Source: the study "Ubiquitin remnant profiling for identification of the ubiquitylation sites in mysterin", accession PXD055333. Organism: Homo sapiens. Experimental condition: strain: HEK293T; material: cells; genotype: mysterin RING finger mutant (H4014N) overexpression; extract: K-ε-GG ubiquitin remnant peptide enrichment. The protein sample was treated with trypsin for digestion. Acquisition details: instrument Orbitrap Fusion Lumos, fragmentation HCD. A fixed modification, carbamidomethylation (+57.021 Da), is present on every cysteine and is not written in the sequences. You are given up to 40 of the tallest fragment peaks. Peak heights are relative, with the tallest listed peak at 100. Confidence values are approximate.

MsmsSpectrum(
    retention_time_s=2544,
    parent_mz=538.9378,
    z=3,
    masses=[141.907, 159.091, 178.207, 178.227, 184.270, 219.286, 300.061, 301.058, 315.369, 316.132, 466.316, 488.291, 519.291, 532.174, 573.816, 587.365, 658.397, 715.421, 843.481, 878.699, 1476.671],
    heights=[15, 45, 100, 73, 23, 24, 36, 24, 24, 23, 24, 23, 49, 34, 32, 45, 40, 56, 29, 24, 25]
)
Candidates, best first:
1. EAWEQQQGAVAK[+114.0429]R (confidence 90%)
PTMs: a diglycine remnant of ubiquitin on K12
Calculated mass: 1613.7910 Da
Mass error: +0.3 ppm
Explained intensity: 31%
Bonds covered: 5 of 12
From protein: Nucleolar protein 9 (NOP9, Q86U38)
Residues: 614-626
Species: Homo sapiens
Observed mass: 1613.792 Da
Order taken from the database: E1-Q6, A11-R13
Annotation:
  715.421 y6+
  159.091 imm(W)
  587.365 y4+
  658.397 y5+
  843.481 y7+
  488.291 y3+